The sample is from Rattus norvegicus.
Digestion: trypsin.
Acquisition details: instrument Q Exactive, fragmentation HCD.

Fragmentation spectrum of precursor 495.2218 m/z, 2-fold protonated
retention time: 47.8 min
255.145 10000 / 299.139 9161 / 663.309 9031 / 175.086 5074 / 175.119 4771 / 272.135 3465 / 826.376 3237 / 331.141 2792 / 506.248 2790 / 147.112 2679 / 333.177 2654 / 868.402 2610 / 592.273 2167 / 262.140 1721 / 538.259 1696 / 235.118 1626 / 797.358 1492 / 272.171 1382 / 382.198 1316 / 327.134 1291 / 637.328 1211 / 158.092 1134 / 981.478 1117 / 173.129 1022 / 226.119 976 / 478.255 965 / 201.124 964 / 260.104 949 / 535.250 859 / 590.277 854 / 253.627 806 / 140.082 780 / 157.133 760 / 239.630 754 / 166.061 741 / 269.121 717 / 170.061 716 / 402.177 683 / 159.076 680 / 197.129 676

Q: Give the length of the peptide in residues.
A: Length: 8 residues.

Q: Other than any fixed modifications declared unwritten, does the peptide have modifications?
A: Yes; oxidation on W5.

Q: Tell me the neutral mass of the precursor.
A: The calculation (m/z − 1.00728) × 2 returns 988.429 Da.

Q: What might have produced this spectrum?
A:
* YYAGW(ox)ADK (prob. 0.90)

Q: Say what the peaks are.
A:
y1	147.112
y2	262.140
a2	299.139
b2	327.134
int AGW(ox)	331.141
y3	333.177
int AGW(ox)A	402.177
y4	535.250
y5	592.273
y6	663.309
y7	826.376